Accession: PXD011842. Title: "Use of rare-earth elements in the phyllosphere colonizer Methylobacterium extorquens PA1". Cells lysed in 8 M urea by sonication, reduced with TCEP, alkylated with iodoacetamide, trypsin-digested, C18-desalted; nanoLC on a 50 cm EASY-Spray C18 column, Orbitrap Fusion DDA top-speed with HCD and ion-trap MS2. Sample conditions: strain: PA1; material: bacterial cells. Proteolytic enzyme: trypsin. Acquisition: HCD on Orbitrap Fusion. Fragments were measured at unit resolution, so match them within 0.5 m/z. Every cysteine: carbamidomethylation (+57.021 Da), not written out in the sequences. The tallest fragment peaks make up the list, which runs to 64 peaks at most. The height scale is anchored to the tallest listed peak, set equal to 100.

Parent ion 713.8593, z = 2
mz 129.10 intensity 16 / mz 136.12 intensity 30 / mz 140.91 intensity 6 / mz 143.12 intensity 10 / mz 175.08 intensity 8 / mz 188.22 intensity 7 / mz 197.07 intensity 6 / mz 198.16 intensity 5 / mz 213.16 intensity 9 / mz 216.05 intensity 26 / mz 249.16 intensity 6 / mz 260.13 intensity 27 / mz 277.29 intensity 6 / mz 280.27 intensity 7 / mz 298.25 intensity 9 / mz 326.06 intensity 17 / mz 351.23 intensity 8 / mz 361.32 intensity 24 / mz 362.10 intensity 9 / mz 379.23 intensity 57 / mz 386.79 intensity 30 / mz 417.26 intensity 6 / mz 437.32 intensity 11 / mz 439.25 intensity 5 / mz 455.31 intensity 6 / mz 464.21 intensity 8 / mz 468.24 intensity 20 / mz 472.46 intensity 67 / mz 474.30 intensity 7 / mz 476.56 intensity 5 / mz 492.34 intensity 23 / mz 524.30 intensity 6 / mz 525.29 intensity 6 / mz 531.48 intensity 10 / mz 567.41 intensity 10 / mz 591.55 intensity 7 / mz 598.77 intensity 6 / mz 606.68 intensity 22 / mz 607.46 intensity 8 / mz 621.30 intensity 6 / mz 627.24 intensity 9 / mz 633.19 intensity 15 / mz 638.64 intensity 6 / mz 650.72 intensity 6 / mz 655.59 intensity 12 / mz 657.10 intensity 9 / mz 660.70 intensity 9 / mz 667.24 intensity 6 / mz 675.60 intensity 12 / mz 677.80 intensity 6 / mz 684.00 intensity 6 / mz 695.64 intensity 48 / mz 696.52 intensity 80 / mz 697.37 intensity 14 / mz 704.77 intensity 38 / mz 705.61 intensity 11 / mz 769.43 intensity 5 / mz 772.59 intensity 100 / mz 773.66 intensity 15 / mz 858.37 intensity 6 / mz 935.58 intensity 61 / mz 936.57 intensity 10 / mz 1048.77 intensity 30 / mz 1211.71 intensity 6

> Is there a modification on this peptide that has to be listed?
No, none to report.

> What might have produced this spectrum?
NTYIYPPKGSMR (prob. 0.99)

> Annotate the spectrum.
y7 772.59, y8 935.58, b3 379.23, precursor-H2O++ 704.77, y7++ 386.79, Imm-Y 136.12, y9 1048.77, b2 216.05, b3-H2O 361.32, b4 492.34, y10++ 606.68, y8++ 468.24, y7 iso1 773.66, y6 675.60, b5 655.59, y8 iso1 936.57, a5 or b11++ 627.24, y11++ 657.10, y1 175.08, a3 351.23, b4-H2O 474.30, a2 188.22, y10 1211.71

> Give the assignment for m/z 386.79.
That peak, m/z 386.79, is y7++: the last 7 residues (PPKGSMR), charge 2+.

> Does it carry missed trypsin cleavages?
1 (after K8).

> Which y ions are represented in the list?
y1, y6, y7, y8, y9, y10 and y11.